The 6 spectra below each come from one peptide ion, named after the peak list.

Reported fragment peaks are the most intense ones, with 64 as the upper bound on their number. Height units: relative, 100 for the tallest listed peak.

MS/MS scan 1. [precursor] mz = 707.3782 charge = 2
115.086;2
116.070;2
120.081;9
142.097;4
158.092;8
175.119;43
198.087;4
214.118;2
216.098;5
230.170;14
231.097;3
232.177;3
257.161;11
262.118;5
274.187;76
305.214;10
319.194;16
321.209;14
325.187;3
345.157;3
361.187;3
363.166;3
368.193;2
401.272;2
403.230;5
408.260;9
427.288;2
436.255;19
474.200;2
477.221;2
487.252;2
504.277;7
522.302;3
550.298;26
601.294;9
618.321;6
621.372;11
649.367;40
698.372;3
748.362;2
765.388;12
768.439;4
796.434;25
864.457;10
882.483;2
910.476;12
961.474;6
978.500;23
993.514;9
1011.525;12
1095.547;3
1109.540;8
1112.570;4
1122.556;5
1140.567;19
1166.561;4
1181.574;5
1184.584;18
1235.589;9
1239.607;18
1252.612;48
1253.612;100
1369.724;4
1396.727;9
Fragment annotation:
  175.12 y1
  274.19 y2
  403.23 y3
  504.28 y4
  618.32 y5
  765.39 y6
  864.46 y7
  978.50 y8
  436.26 b1
  550.30 b2
  649.37 b3
  796.43 b4
  910.48 b5
  1011.53 b6
  1140.57 b7
  158.09 y1-NH3
  257.16 y2-NH3
  487.25 y4-NH3
  601.29 y5-NH3
  748.36 y6-NH3
  961.47 y8-NH3
  993.51 b6-H2O
  1122.56 b7-H2O
  408.26 a1
  522.30 a2
  621.37 a3
  768.44 a4
  882.48 a5
  1112.57 a7
  698.37 parent-H2O^2
  198.09 internal NT-H2O
  214.12 internal NV
  216.10 internal NT
  231.10 internal TE
  262.12 internal FN
  345.16 internal FNT-H2O
  361.19 internal NVF
  363.17 internal FNT
  120.08 immonium F
  305.21 intact tag
Ranked matches: {"[TMTpro]-MNVFNTEVR": 0.99}
Modifications: a TMTpro tag on the N-terminus
Elemental formula: C55[13C]7H101N15[15N]2O18S
Calculated mass: 1412.7407 Da
Precursor error: +0.8 ppm
Explained intensity: 61%

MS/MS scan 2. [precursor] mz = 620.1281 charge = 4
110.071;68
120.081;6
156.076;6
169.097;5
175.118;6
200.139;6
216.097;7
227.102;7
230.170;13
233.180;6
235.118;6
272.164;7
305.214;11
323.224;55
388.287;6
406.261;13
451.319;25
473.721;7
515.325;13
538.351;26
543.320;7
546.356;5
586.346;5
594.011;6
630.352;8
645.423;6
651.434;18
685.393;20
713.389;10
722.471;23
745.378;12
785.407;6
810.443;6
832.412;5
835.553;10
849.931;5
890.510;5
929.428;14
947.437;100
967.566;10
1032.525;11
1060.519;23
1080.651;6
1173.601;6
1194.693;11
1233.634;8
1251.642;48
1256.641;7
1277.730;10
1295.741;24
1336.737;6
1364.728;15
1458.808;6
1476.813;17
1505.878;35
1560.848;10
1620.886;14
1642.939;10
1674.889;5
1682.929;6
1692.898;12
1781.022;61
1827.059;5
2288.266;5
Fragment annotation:
  451.32 y1
  538.35 y2
  651.43 y3
  722.47 y4
  835.55 y5
  967.57 b3
  1080.65 b4
  1194.69 b5
  1295.74 b6
  1505.88 b8
  1642.94 b9
  1827.06 b11
  1277.73 b6-H2O
  110.07 immonium H
  305.21 intact tag
Ranked matches: {"[TMTpro]-DK[TMTpro]DLNTPLHLAISK[TMTpro]": 0.99}
Modifications: a TMTpro tag on the N-terminus, a TMTpro tag on K2 and a TMTpro tag on K14
Elemental formula: C93[13C]21H192N22[15N]6O31
Calculated mass: 2476.4835 Da
Precursor error: -0.1 ppm
Explained intensity: 31%

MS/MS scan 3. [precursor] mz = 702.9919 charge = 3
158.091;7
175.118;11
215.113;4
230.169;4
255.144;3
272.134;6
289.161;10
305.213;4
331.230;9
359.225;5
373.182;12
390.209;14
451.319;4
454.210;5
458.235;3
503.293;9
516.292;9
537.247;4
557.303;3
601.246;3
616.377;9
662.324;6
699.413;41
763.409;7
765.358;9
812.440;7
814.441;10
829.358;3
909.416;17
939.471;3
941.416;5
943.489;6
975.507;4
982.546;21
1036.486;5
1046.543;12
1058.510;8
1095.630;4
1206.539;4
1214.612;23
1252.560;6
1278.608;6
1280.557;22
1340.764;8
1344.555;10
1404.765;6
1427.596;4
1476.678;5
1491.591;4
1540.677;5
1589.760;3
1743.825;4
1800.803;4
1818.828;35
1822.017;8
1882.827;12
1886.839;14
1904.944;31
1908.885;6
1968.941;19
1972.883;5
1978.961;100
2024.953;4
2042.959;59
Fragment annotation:
  175.12 y1
  289.16 y3
  390.21 y4
  503.29 y5
  616.38 y6
  763.41 y7
  1278.61 y11
  454.21 b1
  601.25 b2
  829.36 b4
  1344.56 b8
  1491.59 b9
  158.09 y1-NH3
  215.11 y2-NH3
  272.13 y3-NH3
  373.18 y4-NH3
  699.41 y7-CH4SO
  814.44 y8-CH4SO
  943.49 y9-CH4SO
  1058.51 y10-CH4SO
  1214.61 y11-CH4SO
  1589.76 y14-CH4SO
  537.25 b2-CH4SO
  765.36 b4-CH4SO
  1036.49 b6-CH4SO
  1280.56 b8-CH4SO
  1427.60 b9-CH4SO
  1540.68 b10-CH4SO
  1800.80 b12-H2O
  305.21 intact tag
Ranked matches: {"[+304.2071]-C[+45.9877]M[+15.9949]LDRDEDM[+15.9949]LITGGR": 0.90}

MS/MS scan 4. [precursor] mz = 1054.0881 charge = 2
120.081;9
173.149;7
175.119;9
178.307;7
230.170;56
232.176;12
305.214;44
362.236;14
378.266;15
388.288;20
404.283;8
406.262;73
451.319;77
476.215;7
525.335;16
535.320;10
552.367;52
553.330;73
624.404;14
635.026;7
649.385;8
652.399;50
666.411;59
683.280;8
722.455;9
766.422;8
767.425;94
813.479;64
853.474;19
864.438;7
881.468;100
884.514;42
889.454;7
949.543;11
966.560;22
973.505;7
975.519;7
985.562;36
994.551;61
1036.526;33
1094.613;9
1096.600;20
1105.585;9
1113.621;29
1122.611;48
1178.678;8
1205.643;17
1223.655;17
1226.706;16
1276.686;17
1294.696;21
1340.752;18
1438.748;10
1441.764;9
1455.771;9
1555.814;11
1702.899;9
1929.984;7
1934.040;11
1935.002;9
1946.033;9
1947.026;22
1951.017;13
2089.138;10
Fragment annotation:
  451.32 y1
  552.37 y2
  666.41 y3
  813.48 y4
  884.51 y5
  985.56 y6
  1113.62 y7
  1226.71 y8
  1340.75 y9
  1455.77 y10
  406.26 b1
  553.33 b2
  652.40 b3
  767.43 b4
  881.47 b5
  994.55 b6
  1122.61 b7
  1223.66 b8
  1294.70 b9
  1441.76 b10
  1555.81 b11
  649.39 y3-NH3
  1096.60 y7-NH3
  1438.75 y10-NH3
  535.32 b2-H2O
  864.44 b5-NH3
  1105.59 b7-NH3
  1205.64 b8-H2O
  1276.69 b9-H2O
  378.27 a1
  525.34 a2
  624.40 a3
  853.47 a5
  966.56 a6
  1094.61 a7
  476.22 internal FVDN
  120.08 immonium F
  305.21 intact tag
Ranked matches: {"[TMTpro]-TFVDNIQTAFNTK[TMTpro]": 0.99}
Modifications: a TMTpro tag on the N-terminus and a TMTpro tag on K13
Elemental formula: C83[13C]14H153N19[15N]4O28
Calculated mass: 2106.1607 Da
Precursor error: +0.5 ppm
Explained intensity: 79%

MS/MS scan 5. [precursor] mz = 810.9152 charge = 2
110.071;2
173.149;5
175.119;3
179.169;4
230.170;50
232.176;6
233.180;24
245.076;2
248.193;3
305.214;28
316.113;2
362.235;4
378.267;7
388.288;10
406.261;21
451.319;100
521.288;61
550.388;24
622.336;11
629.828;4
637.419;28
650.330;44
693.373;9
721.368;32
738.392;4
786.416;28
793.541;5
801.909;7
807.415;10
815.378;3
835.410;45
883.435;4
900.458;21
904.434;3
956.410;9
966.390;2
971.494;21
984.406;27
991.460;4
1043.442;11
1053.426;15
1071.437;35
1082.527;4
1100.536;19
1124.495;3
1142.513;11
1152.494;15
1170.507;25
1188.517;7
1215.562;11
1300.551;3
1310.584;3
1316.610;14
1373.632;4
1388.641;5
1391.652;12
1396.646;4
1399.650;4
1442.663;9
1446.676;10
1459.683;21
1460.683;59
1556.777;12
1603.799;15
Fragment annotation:
  451.32 y1
  550.39 y2
  637.42 y3
  786.42 y4
  900.46 y5
  971.49 y6
  1100.54 y7
  1215.56 y8
  406.26 b1
  521.29 b2
  650.33 b3
  721.37 b4
  835.41 b5
  984.41 b6
  1071.44 b7
  1170.51 b8
  883.44 y5-NH3
  1082.53 y7-H2O
  966.39 b6-H2O
  1053.43 b7-H2O
  1152.49 b8-H2O
  378.27 a1
  622.34 a3
  693.37 a4
  807.42 a5
  956.41 a6
  1043.44 a7
  1142.51 a8
  801.91 parent-H2O^2
  245.08 internal DE
  316.11 internal DEA
  305.21 intact tag
Ranked matches: {"[+304.2071]-TDEANC[+45.9877]SVK[+304.2071]": 0.90}

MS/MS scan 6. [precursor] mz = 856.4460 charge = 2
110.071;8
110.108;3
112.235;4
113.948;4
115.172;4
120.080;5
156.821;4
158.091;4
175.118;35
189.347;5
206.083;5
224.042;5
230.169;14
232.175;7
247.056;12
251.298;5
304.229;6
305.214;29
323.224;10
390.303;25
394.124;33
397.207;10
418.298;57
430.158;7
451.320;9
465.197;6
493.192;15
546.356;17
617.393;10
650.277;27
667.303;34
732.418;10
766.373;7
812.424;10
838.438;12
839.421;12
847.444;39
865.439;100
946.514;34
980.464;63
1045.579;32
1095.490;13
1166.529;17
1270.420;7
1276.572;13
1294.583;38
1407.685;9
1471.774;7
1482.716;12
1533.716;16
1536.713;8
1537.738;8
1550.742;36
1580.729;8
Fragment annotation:
  175.12 y1
  667.30 y5
  766.37 y6
  865.44 y7
  980.46 y8
  1095.49 y9
  1166.53 y10
  1294.58 y11
  418.30 b1
  546.36 b2
  617.39 b3
  732.42 b4
  847.44 b5
  946.51 b6
  1045.58 b7
  158.09 y1-NH3
  650.28 y5-NH3
  1276.57 y11-H2O
  390.30 a1
  247.06 internal PC[+45.9877]
  394.12 internal PC[+45.9877]F
  430.16 internal QADD
  493.19 internal VPC[+45.9877]F
  120.08 immonium F
  305.21 intact tag
Ranked matches: {"[+304.2071]-IQADDVVPC[+45.9877]FVR": 0.90}

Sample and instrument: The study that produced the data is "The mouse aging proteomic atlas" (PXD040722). The sample material stems from Mus musculus. The peptides come from proteins digested with trypsin. Data acquired on Orbitrap Fusion Lumos.